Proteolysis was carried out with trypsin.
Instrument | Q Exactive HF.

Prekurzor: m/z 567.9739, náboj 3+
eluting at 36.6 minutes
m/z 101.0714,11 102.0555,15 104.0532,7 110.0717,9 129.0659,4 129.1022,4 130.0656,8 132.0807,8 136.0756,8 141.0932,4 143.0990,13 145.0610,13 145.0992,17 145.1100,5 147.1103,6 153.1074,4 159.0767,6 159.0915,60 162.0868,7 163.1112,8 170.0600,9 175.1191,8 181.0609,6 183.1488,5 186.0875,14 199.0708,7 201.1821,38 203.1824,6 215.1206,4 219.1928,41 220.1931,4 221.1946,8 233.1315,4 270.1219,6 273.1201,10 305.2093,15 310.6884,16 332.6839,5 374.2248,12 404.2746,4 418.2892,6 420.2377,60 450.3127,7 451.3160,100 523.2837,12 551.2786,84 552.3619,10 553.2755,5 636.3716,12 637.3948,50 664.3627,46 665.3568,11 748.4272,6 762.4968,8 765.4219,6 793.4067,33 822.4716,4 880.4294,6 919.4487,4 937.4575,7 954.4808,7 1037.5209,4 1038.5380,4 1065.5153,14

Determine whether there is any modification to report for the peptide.
Yes, it bears an iTRAQ 8-plex tag on the N-terminus and an iTRAQ 8-plex tag on K9.

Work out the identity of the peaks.
y1 +K[+304.2054]	451.3160
y2 +W	637.3948
y4 +GQ	822.4716
y6 +ES	1038.5380
b1 +[+304.2054]-D	420.2377
b2 +M	551.2786
b3 +I	664.3627
b4 +E	793.4067
b5 +S	880.4294
b6 +G	937.4575
b7 +Q	1065.5153
y2-NH3 2+	310.6884
y3-NH3	748.4272
b6-H2O	919.4487
a2	523.2837
a3	636.3716
a7	1037.5209
internal-SG	145.0610
internal-GQ	186.0875
internal-SGQ	273.1201
immonium Q	101.0714
immonium E	102.0555
immonium M	104.0532
immonium W	159.0915
tag ion	305.2093

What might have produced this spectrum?
- [+304.2054]-DMIESGQWK[+304.2054] (prob. 99%)

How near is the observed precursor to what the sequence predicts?
The m/z should be 567.9745 in theory, so the error is -1.1 ppm.

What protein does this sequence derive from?
phenylalanine--tRNA ligase (C7M84_002365, A0A3R7N700), residues 83 to 91.

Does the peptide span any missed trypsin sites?
Count: 0.

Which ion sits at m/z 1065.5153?
m/z 1065.5153 corresponds to b7, i.e. the first 7 residues (DMIESGQ), charge 1+.